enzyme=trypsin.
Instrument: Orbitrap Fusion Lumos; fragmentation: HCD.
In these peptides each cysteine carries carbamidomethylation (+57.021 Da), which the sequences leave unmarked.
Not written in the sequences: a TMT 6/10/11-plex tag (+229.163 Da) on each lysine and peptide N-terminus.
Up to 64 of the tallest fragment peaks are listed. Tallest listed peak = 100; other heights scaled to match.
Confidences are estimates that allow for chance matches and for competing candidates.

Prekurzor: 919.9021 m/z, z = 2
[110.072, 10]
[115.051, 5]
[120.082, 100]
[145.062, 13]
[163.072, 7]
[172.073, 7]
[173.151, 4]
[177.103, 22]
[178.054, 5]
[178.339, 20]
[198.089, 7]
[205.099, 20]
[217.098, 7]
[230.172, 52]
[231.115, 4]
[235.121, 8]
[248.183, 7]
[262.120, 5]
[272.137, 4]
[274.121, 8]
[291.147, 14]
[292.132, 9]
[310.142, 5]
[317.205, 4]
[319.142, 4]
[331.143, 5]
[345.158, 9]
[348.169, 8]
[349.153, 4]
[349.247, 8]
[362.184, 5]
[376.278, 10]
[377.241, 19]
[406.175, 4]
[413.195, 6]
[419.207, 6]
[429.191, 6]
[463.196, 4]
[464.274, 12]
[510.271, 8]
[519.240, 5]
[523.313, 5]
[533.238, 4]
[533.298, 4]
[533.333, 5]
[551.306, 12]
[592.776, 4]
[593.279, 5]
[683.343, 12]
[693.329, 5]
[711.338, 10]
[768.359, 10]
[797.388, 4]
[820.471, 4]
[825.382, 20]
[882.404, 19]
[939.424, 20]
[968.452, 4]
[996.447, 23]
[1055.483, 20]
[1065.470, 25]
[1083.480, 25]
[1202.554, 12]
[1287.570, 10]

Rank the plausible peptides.
1. FSSCGGGGGSFGAGGGFGS: confident

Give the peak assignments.
115.051 → int. GG
120.082 → imm(F)
145.062 → y2-18
163.072 → y2
172.073 → int. GGG
177.103 → int. FG-28
205.099 → int. FG
230.172 → cleaved tag
262.120 → int. GGF
292.132 → y3-18
310.142 → y3
319.142 → int. GGGF
349.153 → y4-18
349.247 → a1
377.241 → b1
406.175 → y5-18
463.196 → y6-18
464.274 → b2
523.313 → a3
533.298 → b3-18
551.306 → b3
683.343 → a4
693.329 → b4-18
711.338 → b4
768.359 → b5
797.388 → a6
825.382 → b6
882.404 → b7
939.424 → b8
968.452 → a9
996.447 → b9
1055.483 → a10
1065.470 → b10-18
1083.480 → b10
1287.570 → b12

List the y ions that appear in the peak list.
y2 and y3.

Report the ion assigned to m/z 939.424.
For m/z 939.424, the assignment is b8: the first 8 residues (FSSCGGGG), charge 1+.